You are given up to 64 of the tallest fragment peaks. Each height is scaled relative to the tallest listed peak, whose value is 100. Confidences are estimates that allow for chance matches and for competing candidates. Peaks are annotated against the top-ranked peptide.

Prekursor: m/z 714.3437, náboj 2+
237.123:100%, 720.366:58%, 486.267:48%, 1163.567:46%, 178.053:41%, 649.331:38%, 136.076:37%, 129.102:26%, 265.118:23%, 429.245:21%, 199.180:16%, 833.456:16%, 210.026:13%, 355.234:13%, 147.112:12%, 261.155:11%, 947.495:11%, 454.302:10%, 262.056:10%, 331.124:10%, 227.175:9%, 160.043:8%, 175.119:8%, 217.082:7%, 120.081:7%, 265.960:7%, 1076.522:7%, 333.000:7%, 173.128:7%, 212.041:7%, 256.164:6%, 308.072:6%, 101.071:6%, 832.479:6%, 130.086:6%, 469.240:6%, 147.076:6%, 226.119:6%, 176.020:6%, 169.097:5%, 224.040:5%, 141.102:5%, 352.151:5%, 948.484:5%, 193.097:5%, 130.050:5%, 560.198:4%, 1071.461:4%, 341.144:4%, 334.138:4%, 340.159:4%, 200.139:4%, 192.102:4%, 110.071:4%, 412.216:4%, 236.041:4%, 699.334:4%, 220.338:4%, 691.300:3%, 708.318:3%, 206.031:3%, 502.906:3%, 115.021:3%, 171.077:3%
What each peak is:
147.11	y(1)
261.16	y(2)
429.25	y(4)
486.27	y(5)
649.33	y(6)
720.37	y(7)
833.46	y(8)
947.50	y(9)
1163.57	y(11)
265.12	b(2)
352.15	b(3)
708.32	b(6)
129.10	y(1)-H2O
130.09	y(1)-NH3
412.22	y(4)-NH3
469.24	y(5)-NH3
334.14	b(3)-H2O
691.30	b(6)-NH3
237.12	a(2)
141.10	int. PA-CO
169.10	int. PA
217.08	int. SE
226.12	int. GPA
331.12	int. SEN
340.16	int. GPAN
136.08	immonium Y
Best candidate: TYSENIAYGPANK - near certain
Chemical formula: C63H94N16O22
Calculated mass: 1426.6729 Da
Intensity explained: 65%
Bonds covered: 10 of 12
Residues the ladder does not order: T1-Y2, P10-A11

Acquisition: The proteins were cleaved with trypsin. Charge deconvolution was applied to those fragments whose charge was readable.